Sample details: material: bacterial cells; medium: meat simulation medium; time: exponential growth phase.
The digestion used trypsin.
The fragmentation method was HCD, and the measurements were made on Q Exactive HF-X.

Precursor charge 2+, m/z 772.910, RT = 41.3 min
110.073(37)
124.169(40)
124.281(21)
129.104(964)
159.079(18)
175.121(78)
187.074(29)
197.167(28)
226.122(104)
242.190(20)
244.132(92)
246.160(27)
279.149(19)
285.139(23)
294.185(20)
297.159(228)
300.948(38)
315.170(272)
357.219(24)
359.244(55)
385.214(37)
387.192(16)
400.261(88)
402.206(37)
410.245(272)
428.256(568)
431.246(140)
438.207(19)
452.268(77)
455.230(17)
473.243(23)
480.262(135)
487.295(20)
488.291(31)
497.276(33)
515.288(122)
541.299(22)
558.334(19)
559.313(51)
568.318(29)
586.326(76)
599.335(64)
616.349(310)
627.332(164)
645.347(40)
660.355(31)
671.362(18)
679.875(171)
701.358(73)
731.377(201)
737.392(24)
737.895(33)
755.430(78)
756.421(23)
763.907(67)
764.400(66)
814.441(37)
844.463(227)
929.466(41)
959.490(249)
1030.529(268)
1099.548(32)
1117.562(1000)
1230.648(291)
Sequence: ADKISADIDGAELAR
Assignment confidence: 50%
Close rivals: ADKISADIDGAEIAR (confidence 50%)
I/L variants: identical fragment masses.
Fragment matches for the first candidate: 159.079 = a2 | 175.121 = y1 | 187.074 = b2 | 242.190 = internal KI | 244.132 = internal DK | 246.160 = y2 | 297.159 = b3-H2O | 315.170 = b3 | 357.219 = internal DKI | 359.244 = y3 | 385.214 = internal AELA | 387.192 = internal ISAD | 400.261 = a4 | 410.245 = b4-H2O | 428.256 = b4 | 487.295 = a5 | 488.291 = y4 | 497.276 = b5-H2O | 515.288 = b5 | 558.334 = a6 | 568.318 = b6-H2O | 586.326 = b6 | 616.349 = y6 | 671.362 = y13-NH3^2 | 679.875 = y13^2 | 701.358 = b7 | 731.377 = y7 | 737.392 = y14^2 | 737.895 = y14^2 isotope | 763.907 = precursor-H2O^2 | 764.400 = precursor-NH3^2 | 814.441 = b8 | 844.463 = y8 | 929.466 = b9 | 959.490 = y9 | 1030.529 = y10 | 1099.548 = y11-H2O | 1117.562 = y11 | 1230.648 = y12